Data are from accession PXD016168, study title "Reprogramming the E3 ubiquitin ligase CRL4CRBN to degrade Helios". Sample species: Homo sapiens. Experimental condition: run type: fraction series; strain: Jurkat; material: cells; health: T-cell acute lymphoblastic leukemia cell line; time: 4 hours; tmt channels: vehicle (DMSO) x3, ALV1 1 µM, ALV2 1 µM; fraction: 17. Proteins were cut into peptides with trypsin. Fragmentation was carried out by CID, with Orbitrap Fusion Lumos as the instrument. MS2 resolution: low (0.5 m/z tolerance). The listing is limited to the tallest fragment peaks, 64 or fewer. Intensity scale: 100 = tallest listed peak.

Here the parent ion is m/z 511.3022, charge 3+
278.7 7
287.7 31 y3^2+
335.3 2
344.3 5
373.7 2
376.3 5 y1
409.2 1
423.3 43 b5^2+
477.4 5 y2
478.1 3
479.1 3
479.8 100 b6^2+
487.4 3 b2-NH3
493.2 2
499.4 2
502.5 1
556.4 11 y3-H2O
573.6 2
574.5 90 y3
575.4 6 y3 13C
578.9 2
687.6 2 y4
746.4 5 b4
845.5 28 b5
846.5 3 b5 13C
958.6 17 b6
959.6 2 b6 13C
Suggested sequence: [+229.1629]-NC[+57.0215]LEVLPTK[+229.1629] (secure)
Modifications: a TMT 6/10/11-plex tag on the N-terminus, carbamidomethylation on C2 and a TMT 6/10/11-plex tag on K9
Elemental formula: C62[13C]8H120N14[15N]2O19S
Monoisotopic mass: 1530.8845 Da
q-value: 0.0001
Source protein: E3 ubiquitin-protein ligase UBR5 (UBR5, O95071)
Protein positions: 2093-2101
Taxon: Homo sapiens
Observed mass: 1530.885 Da
Stretches of unproven order: N1-E4